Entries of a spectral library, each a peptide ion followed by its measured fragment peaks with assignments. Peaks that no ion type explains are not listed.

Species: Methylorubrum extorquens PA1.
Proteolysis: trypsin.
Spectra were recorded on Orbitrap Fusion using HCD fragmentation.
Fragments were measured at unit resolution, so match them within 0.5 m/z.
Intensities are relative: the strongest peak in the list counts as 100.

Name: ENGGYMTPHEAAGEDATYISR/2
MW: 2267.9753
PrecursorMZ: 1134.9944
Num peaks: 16
136.21 7 imm Y
175.18 9 y1
503.10 6 b5-H2O
635.15 8 b6-NH3
710.36 28 y6
735.23 9 b7-H2O
758.80 26 y14++
825.68 12 y7
1011.66 29 y9
1126.24 100 p-H2O++
1153.56 16 y11
1169.56 5 b11-H2O
1258.62 10 b12
1282.50 8 y12
1516.75 81 y14
1517.76 23 y14 isotope
Confidence: secure, 99%

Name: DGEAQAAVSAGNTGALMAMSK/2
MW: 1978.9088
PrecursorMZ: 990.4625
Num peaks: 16
129.19 82 y1-H2O
234.37 59 y2
302.05 52 b3
365.07 44 y3
373.23 44 b4
436.18 37 y4
554.30 26 b6-H2O
555.24 79 b6-NH3
567.14 48 y5
572.21 27 b6
643.42 100 b7
804.57 26 y17++
1080.71 49 y11
1238.68 59 y13
1319.70 21 y14-H2O
1337.68 25 y14
Confidence: secure, 99%

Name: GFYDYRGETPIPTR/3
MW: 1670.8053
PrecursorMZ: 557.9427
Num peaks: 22
120.30 33 imm F
136.14 20 imm Y
157.12 2 y1-H2O
175.06 7 y1
177.14 48 a2
205.14 8 b2
356.17 8 y3-NH3
373.28 44 y3
374.46 2 y3 isotope
513.80 3 y9++
545.26 4 b9++
583.40 26 y5
584.51 5 y5 isotope
586.47 10 y10-H2O++
595.31 60 y10++
646.29 2 b5
652.92 34 y11++
684.37 10 y6
734.52 100 y12++
870.55 5 y8
1089.53 3 b9
1090.50 2 b9 isotope
Confidence: secure, 99%

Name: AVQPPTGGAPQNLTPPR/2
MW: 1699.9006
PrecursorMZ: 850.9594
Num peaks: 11
143.13 8 a2
171.10 11 b2
299.15 9 b3
369.14 34 y3
370.24 7 y3 isotope
653.64 19 y13++
701.85 100 y14++
922.60 15 y8
923.59 11 y8 isotope
1305.76 8 y13
1402.93 6 y14
Confidence: secure, 99%